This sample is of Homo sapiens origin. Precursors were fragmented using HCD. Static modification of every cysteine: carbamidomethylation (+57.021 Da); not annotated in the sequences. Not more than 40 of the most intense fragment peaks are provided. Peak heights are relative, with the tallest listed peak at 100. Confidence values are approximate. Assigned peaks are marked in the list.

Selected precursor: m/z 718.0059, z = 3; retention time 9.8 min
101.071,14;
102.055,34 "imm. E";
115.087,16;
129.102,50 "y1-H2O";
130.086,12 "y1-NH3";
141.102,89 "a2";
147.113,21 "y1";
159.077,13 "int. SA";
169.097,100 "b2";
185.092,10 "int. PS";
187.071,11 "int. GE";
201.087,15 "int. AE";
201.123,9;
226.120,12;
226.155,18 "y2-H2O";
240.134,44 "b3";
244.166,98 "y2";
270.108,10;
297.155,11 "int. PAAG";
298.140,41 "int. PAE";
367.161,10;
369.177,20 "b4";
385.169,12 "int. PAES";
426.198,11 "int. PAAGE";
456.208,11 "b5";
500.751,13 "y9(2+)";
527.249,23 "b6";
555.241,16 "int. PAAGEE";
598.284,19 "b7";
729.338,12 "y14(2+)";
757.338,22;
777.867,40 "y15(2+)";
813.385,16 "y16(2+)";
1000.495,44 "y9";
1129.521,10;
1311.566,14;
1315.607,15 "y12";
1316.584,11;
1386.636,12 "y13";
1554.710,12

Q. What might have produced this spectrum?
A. APAESAAPAAGEEPSKEEGEPK - firm, 99%

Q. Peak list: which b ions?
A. b2, b3, b4, b5, b6 and b7.